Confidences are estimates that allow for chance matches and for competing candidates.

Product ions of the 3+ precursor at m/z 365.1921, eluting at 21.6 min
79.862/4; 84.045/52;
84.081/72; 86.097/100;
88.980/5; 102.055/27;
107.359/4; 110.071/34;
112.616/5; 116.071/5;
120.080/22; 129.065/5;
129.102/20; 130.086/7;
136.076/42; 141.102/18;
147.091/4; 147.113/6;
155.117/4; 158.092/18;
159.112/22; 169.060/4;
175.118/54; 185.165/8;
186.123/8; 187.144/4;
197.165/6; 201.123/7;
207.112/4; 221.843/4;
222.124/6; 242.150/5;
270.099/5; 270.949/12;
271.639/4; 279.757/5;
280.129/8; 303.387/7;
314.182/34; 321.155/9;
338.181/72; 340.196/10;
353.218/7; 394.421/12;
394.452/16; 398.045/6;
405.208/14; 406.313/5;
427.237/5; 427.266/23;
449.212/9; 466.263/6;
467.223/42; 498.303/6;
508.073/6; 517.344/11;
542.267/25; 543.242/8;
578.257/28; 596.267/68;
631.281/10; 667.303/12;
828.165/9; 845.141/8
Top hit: (+57.02)-KQIAEEYR (confidence 75%); or other (confidence 25%)
Measured neutral mass: 1092.554 Da
Annotation: 84.045 immonium E-H2O; 84.081 immonium K-NH3; 86.097 immonium L/I; 102.055 immonium E; 136.076 immonium Y; 158.092 y1-NH3; 175.118 y1; 186.123 b1; 242.150 internal QI; 314.182 b2; 321.155 y2-NH3; 338.181 y2; 427.266 b3; 449.212 y3-H2O; 467.223 y3; 498.303 b4; 578.257 y4-H2O; 596.267 y4; 667.303 y5

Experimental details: The analysed material came from Schistosoma mansoni. Enzyme: trypsin. The mass spectrometer used for acquisition was Q Exactive HF.